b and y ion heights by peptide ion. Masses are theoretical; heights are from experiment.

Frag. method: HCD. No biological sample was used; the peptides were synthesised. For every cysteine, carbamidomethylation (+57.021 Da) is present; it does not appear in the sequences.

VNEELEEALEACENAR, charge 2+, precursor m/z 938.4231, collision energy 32
```text
175.119 <140> (y1+)
214.119 <386> (b2+)
246.156 <97> (y2+)
343.161 <336> (b3+)
360.199 <170> (y3+)
472.204 <249> (b4+)
489.242 <144> (y4+)
585.288 <89> (b5+)
649.272 <434> (y5+)
714.330 <50> (b6+)
720.309 <853> (y6+)
843.373 <44> (b7+)
849.352 <971> (y7+)
914.410 <65> (b8+)
962.436 <898> (y8+)
1027.494 <12> (b9+)
1033.473 <942> (y9+)
1162.516 <954> (y10+)
1291.558 <999> (y11+)
1387.605 <22> (b12+)
1404.642 <548> (y12+)
1533.685 <220> (y13+)
1662.728 <87> (y14+)
```

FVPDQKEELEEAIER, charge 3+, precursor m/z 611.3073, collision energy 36
```text
175.119 <571> (y1+)
247.144 <246> (b2+)
304.162 <289> (y2+)
417.246 <324> (y3+)
488.283 <606> (y4+)
617.325 <785> (y5+)
623.320 <223> (y10++)
744.862 <157> (y12++)
746.368 <752> (y6+)
793.389 <364> (y13++)
859.452 <530> (y7+)
988.495 <712> (y8+)
1117.537 <999> (y9+)
1245.632 <435> (y10+)
1373.691 <80> (y11+)
```

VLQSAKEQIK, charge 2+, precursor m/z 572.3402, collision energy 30
```text
147.113 <285> (y1+)
213.160 <498> (b2+)
260.197 <111> (y2+)
341.218 <186> (b3+)
388.255 <56> (y3+)
402.235 <47> (y7++)
428.250 <34> (b4+)
442.745 <42> (b8++)
466.264 <827> (y8++)
499.287 <97> (b5+)
517.298 <152> (y4+)
522.806 <941> (y9++)
627.382 <12> (b6+)
645.393 <208> (y5+)
716.430 <258> (y6+)
756.425 <63> (b7+)
803.462 <999> (y7+)
884.484 <170> (b8+)
931.521 <875> (y8+)
997.568 <132> (b9+)
1044.605 <72> (y9+)
```

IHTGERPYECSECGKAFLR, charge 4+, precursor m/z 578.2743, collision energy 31
```text
175.119 <95> (y1+)
251.150 <395> (b2+)
288.203 <19> (y2+)
317.705 <10> (y5++)
346.216 <18> (y6++)
352.198 <26> (b3+)
426.231 <125> (y7++)
435.271 <65> (y3+)
477.743 <11> (b8++)
506.309 <198> (y4+)
534.269 <26> (y9++)
539.578 <18> (y13+++)
542.265 <35> (b9++)
591.612 <19> (y14+++)
614.284 <29> (y10++)
622.280 <11> (b10++)
634.404 <26> (y5+)
634.626 <11> (y15+++)
653.633 <209> (y16+++)
665.796 <22> (b11++)
678.805 <23> (y11++)
687.316 <999> (y17+++)
691.425 <125> (y6+)
694.363 <12> (b6+)
733.002 <99> (y18+++)
808.863 <42> (y13++)
851.456 <88> (y7+)
979.946 <15> (y16++)
1030.470 <16> (y17++)
1227.561 <11> (y10+)
```

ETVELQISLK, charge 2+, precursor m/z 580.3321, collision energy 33
```text
147.113 <230> (y1+)
231.098 <179> (b2+)
260.197 <144> (y2+)
330.166 <51> (b3+)
347.229 <493> (y3+)
459.209 <34> (b4+)
460.313 <366> (y4+)
465.287 <15> (y8++)
588.372 <398> (y5+)
701.456 <792> (y6+)
830.498 <999> (y7+)
929.567 <453> (y8+)
1013.551 <10> (b9+)
1030.614 <41> (y9+)
```

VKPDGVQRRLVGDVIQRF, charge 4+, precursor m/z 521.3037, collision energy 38
```text
166.086 <175> (y1+)
228.171 <56> (b2+)
322.187 <14> (y2+)
450.246 <37> (y3+)
467.261 <9> (y8++)
507.295 <6> (b14+++)
548.322 <565> (y14+++)
563.330 <46> (y4+)
586.664 <428> (y15+++)
587.676 <22> (b16+++)
601.854 <14> (y10++)
619.015 <999> (y16+++)
661.713 <16> (y17+++)
662.398 <110> (y5+)
710.905 <11> (b13++)
777.425 <11> (y6+)
821.979 <15> (y14++)
834.447 <39> (y7+)
879.492 <8> (y15++)
933.515 <8> (y8+)
1046.599 <12> (y9+)
```

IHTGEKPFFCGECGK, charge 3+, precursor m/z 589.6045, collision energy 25
```text
147.113 <34> (y1+)
204.134 <26> (y2+)
251.150 <369> (b2+)
352.198 <28> (b3+)
364.165 <31> (y3+)
550.229 <23> (y5+)
551.228 <97> (y9++)
615.276 <25> (y10++)
708.308 <160> (y12++)
710.260 <32> (y6+)
758.832 <999> (y13++)
827.361 <71> (y14++)
857.328 <32> (y7+)
1101.449 <118> (y9+)
```

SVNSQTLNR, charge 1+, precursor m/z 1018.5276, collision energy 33
```text
175.119 <999> (y1+)
289.162 <147> (y2+)
301.151 <192> (b3+)
388.183 <194> (b4+)
402.246 <195> (y3+)
617.289 <391> (b6+)
631.352 <195> (y5+)
718.384 <203> (y6+)
```

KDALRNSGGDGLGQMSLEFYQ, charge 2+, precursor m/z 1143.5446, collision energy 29
```text
147.076 <555> (y1+)
244.129 <95> (b2+)
310.140 <514> (y2+)
457.208 <145> (y3+)
685.345 <129> (b14++)
750.865 <140> (b15++)
794.381 <266> (b16++)
850.923 <202> (b17++)
899.469 <183> (b9+)
915.444 <999> (b18++)
988.978 <685> (b19++)
1014.496 <559> (b10+)
1070.510 <806> (b20++)
1184.602 <175> (b12+)
1241.623 <98> (b13+)
1369.682 <124> (b14+)
```

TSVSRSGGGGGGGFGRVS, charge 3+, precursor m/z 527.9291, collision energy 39
```text
106.050 <31> (y1+)
189.087 <256> (b2+)
205.118 <45> (y2+)
283.158 <91> (y5++)
288.155 <5> (b3+)
311.669 <16> (y6++)
340.180 <5> (y7++)
361.219 <26> (y3+)
395.196 <6> (b9++)
418.241 <503> (y4+)
423.707 <5> (b10++)
452.218 <6> (b11++)
509.239 <7> (b13++)
526.249 <6> (y13++)
565.309 <191> (y5+)
604.300 <126> (y14++)
618.321 <11> (b6+)
622.331 <192> (y6+)
647.816 <769> (y15++)
675.342 <27> (b7+)
679.352 <175> (y7+)
689.335 <43> (b16++)
697.350 <999> (y16++)
732.363 <114> (b8+)
736.374 <98> (y8+)
740.866 <597> (y17++)
789.385 <40> (b9+)
793.395 <63> (y9+)
846.406 <38> (b10+)
850.417 <39> (y10+)
903.428 <28> (b11+)
907.438 <43> (y11+)
960.449 <11> (b12+)
964.460 <65> (y12+)
1017.471 <27> (b13+)
1051.492 <121> (y13+)
```

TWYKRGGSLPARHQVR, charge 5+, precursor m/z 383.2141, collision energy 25
```text
175.119 <38> (y1+)
201.627 <11> (y3++)
270.156 <8> (y4++)
274.187 <17> (y2+)
288.134 <123> (b2+)
288.503 <332> (y7+++)
312.828 <9> (b8+++)
326.198 <4> (y8+++)
348.207 <27> (y5++)
374.216 <7> (y10+++)
382.873 <17> (b10+++)
383.725 <263> (y6++)
402.246 <46> (y3+)
425.222 <4> (b7++)
432.252 <999> (y7++)
445.257 <25> (y12+++)
451.198 <5> (b3+)
458.586 <11> (b12+++)
468.738 <122> (b8++)
487.955 <96> (y13+++)
488.794 <7> (y8++)
504.272 <30> (b13+++)
525.280 <47> (b9++)
532.310 <5> (y9++)
539.305 <14> (y4+)
542.310 <86> (y14+++)
589.331 <5> (y11++)
687.375 <6> (b12++)
```

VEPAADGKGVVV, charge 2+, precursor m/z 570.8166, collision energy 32
```text
118.086 <93> (y1+)
217.155 <190> (y2+)
229.118 <293> (b2+)
456.761 <999> (y10++)
558.361 <94> (y6+)
673.388 <122> (y7+)
744.425 <348> (y8+)
815.462 <231> (y9+)
825.410 <38> (b9+)
912.515 <372> (y10+)
```

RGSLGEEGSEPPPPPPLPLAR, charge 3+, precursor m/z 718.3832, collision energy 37
```text
175.119 <82> (y1+)
214.130 <9> (b2+)
300.659 <17> (b6++)
301.162 <15> (b3+)
333.719 <60> (y6++)
365.180 <26> (b7++)
382.245 <586> (y7++)
393.691 <15> (b8++)
414.246 <63> (b4+)
430.771 <563> (y8++)
437.207 <24> (b9++)
456.293 <116> (y4+)
471.267 <58> (b5+)
479.298 <549> (y9++)
501.728 <12> (b10++)
527.824 <329> (y10++)
550.254 <15> (b11++)
569.377 <19> (y5+)
576.350 <139> (y11++)
598.781 <54> (b12++)
600.310 <223> (b6+)
647.307 <12> (b13++)
666.430 <304> (y6+)
729.353 <159> (b7+)
763.482 <651> (y7+)
786.374 <190> (b8+)
860.535 <826> (y8+)
873.406 <196> (b9+)
957.588 <872> (y9+)
1002.449 <999> (b10+)
1054.641 <321> (y10+)
1099.501 <103> (b11+)
1151.693 <77> (y11+)
1196.554 <31> (b12+)
1293.607 <11> (b13+)
```

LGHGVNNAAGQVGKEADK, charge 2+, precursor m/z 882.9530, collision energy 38
```text
147.113 <634> (y1+)
262.140 <340> (y2+)
308.172 <999> (b3+)
333.177 <520> (y3+)
365.193 <685> (b4+)
462.219 <535> (y4+)
464.262 <553> (b5+)
578.305 <248> (b6+)
590.314 <250> (y5+)
647.336 <947> (y6+)
692.347 <244> (b7+)
729.371 <83> (y15++)
746.404 <450> (y7+)
763.385 <236> (b8+)
797.900 <224> (y16++)
834.422 <294> (b9+)
891.443 <77> (b10+)
931.484 <482> (y9+)
1002.521 <467> (y10+)
1019.502 <202> (b11+)
1073.559 <275> (y11+)
1118.570 <79> (b12+)
1187.601 <206> (y12+)
1301.644 <256> (y13+)
1457.734 <192> (y15+)
```